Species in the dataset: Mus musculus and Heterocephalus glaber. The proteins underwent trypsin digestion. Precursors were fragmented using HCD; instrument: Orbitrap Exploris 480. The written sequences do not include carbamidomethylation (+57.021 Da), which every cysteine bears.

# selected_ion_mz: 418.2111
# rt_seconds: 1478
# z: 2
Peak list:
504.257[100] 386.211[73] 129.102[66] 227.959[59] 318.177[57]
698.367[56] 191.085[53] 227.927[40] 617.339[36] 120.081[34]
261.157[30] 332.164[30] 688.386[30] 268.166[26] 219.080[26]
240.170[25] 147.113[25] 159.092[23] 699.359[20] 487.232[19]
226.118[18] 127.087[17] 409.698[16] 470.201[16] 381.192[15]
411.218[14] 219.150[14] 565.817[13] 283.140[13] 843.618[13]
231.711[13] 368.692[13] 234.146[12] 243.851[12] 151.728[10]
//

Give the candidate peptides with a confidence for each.
M[+15.9949]AIWGNK
ID confidence: 99%

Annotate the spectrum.
129.102 y1-H2O, 147.113 y1, 159.092 imm(W), 191.085 a2, 219.080 b2, 261.157 y2, 268.166 b3-CH4SO, 318.177 y3, 332.164 b3, 386.211 prec-CH4SO(2+), 409.698 prec-NH3(2+), 487.232 y4-NH3, 504.257 y4, 617.339 y5